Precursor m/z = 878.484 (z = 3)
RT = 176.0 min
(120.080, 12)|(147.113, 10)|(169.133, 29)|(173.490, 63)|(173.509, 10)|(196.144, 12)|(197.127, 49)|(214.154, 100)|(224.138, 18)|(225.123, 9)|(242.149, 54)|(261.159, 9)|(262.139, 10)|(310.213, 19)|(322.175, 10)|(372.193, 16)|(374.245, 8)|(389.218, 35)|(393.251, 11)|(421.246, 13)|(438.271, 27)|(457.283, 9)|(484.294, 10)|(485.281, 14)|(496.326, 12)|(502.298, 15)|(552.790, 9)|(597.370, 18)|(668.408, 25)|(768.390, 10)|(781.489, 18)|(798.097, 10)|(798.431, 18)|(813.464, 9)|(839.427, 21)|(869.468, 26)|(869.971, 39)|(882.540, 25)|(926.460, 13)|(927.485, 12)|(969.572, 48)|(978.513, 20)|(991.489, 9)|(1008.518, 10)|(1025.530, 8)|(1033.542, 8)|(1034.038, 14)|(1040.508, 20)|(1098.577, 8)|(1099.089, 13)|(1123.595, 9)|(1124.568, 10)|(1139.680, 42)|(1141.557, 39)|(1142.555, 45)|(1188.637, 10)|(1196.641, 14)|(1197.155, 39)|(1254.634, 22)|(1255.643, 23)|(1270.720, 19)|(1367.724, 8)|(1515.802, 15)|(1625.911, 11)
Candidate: QIPVLQTN(+0.98)NGPSLMGLSTIATHLVK, 50%; else QIPVLQTNN(+0.98)GPSLMGLSTIATHLVK, 45%
The fragments leave the site open.
Observed mass: 2632.430 Da
Peak identities for the leading candidate: 147.113 = y1, 169.133 = int(PV-CO), 197.127 = int(PV), 214.154 = a2, 224.138 = b2-H2O, 225.123 = b2-NH3, 242.149 = b2, 310.213 = int(IPV), 322.175 = b3-NH3, 421.246 = b4-NH3, 438.271 = b4, 485.281 = y9^2, 496.326 = y4, 597.370 = y5, 668.408 = y6, 781.489 = y7, 798.097 = y23^3, 798.431 = y23^3 13C, 869.971 = y17^2, 882.540 = y8, 927.485 = y18^2, 969.572 = y9, 1033.542 = y20-NH3^2, 1034.038 = y20-NH3^2 13C, 1098.577 = y21^2, 1139.680 = y11, 1196.641 = y23^2, 1270.720 = y12

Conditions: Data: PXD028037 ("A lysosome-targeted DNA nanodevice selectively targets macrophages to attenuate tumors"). Organism: Mus musculus. The protein sample was treated with trypsin for digestion. MS2 spectra: HCD, acquired on Orbitrap Fusion Lumos.